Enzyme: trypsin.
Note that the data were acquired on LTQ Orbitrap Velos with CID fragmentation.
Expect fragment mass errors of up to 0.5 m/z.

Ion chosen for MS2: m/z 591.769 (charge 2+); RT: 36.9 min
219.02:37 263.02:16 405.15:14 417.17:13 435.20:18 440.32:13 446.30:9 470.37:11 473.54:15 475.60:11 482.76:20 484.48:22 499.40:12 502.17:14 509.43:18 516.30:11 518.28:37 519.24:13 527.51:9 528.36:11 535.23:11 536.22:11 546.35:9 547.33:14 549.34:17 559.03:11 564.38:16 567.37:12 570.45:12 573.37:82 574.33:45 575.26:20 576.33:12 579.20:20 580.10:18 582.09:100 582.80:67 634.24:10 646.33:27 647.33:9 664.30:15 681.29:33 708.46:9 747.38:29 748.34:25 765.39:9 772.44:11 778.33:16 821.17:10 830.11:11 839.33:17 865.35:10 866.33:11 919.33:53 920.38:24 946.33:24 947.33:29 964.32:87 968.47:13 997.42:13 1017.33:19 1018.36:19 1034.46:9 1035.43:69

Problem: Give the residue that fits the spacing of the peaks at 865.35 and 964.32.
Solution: That is a gap of 98.97, so it matches valine (V) (residue mass 99.07).

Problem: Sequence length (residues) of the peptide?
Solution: 11 residues in total.

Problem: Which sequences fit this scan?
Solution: VSTFNDNSVAE
Est. probability: 99%

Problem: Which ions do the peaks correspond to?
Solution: 219.02 -> y2, 405.15 -> y4, 417.17 -> b4-18, 435.20 -> b4, 502.17 -> y5-17, 519.24 -> y5, 549.34 -> b5, 582.80 -> parent-18^2, 634.24 -> y6, 646.33 -> b6-18, 647.33 -> b6-18 iso1, 664.30 -> b6, 778.33 -> b7, 865.35 -> b8, 946.33 -> b9-18, 947.33 -> b9-17, 964.32 -> b9, 1017.33 -> b10-18, 1035.43 -> b10

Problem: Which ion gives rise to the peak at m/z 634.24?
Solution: Assignment for m/z 634.24: y6, i.e. the last 6 residues (DNSVAE), charge 1+.